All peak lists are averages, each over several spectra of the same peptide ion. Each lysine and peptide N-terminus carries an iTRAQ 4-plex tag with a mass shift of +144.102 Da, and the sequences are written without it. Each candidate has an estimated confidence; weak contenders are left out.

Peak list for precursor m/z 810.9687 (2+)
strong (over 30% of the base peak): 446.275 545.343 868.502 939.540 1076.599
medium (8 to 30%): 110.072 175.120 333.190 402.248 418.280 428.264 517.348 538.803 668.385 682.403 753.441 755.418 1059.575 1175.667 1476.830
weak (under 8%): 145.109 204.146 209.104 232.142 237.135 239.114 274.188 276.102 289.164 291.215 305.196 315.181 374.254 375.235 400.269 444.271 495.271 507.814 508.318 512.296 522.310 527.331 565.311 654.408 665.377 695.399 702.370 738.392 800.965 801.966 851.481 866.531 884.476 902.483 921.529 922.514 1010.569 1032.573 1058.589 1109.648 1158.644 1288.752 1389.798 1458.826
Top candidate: STLVHAISGVHTVR (near certain)
PTMs: only the fixed ones | Elemental formula: C68[13C]3H121N22[15N]O20 | Calculated monoisotopic mass: 1619.9229 Da
Peak identities:
110.07,Imm-H
145.11,whole tag
175.12,y1
204.15,a1
209.10,internal HA
232.14,b1
237.14,internal VH
239.11,internal HT
274.19,y2
305.20,a2
315.18,b2-H2O
333.19,b2
375.24,y3
418.28,a3
428.26,b3-H2O
446.28,b3
495.27,y4-NH3
512.30,y4
517.35,a4
527.33,b4-H2O
538.80,y10(2+)
545.34,b4
654.41,a5
665.38,b12-H2O(2+)
668.39,y6
682.40,b5
695.40,y13(2+)
738.39,y7-NH3
753.44,b6
755.42,y7
801.97,p-H2O(2+)
851.48,y8-NH3
866.53,b7
868.50,y8
921.53,y9-H2O
922.51,y9-NH3
939.54,y9
1010.57,b9
1058.59,y10-H2O
1059.58,y10-NH3
1076.60,y10
1109.65,b10
1158.64,y11-NH3
1175.67,y11
1288.75,y12
1389.80,y13

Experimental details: The sample originates from Plasmodium falciparum. Fragmentation was carried out by HCD.